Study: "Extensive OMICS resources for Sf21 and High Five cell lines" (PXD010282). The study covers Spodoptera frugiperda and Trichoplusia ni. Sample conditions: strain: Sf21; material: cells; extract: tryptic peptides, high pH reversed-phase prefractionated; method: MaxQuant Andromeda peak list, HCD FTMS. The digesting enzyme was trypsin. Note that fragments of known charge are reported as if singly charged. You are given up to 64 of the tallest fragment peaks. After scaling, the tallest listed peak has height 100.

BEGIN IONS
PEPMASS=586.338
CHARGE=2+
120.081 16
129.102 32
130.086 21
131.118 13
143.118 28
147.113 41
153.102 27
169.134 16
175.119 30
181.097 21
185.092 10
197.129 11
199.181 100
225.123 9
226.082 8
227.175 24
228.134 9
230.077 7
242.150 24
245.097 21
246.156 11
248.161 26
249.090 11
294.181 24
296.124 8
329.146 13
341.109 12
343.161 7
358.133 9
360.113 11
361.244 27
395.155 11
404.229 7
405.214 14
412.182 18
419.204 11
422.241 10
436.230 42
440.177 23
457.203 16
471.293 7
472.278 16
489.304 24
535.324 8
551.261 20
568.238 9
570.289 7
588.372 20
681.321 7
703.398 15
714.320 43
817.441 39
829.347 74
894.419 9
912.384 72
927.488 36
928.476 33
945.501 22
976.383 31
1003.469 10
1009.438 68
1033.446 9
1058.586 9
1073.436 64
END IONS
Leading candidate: ILQNDVQLTK
Posterior probability: 99%
Close rivals: none in contention
Mods: none
Elemental formula: C51H90N14O17
Calculated monoisotopic mass: 1170.6608 Da
Intensity explained: 38%
Backbone bonds with an ion: 9 of 9
Protein match: Polyisoprenoid diphosphate/phosphate phosphohydrolase PLPP6 isoform X1 (LOC118262791, A0A9R0CV93)
Neutral mass: 1170.661 Da
Order taken from the database: none
Identified fragments:
- 199.181: a2
- 147.113: y1
- 817.441: y7
- 927.488: y8-H2O
- 928.476: y8-NH3
- 129.102: y1-H2O
- 361.244: y3
- 248.161: y2
- 227.175: b2
- 489.304: y4
- 945.501: y8
- 130.086: y1-NH3
- 588.372: y5
- 472.278: y4-NH3
- 457.203: internal QNDV
- 703.398: y6
- 329.146: internal NDV
- 1058.586: y9
- 358.133: internal QND
- 343.161: internal DVQ
- 471.293: y4-H2O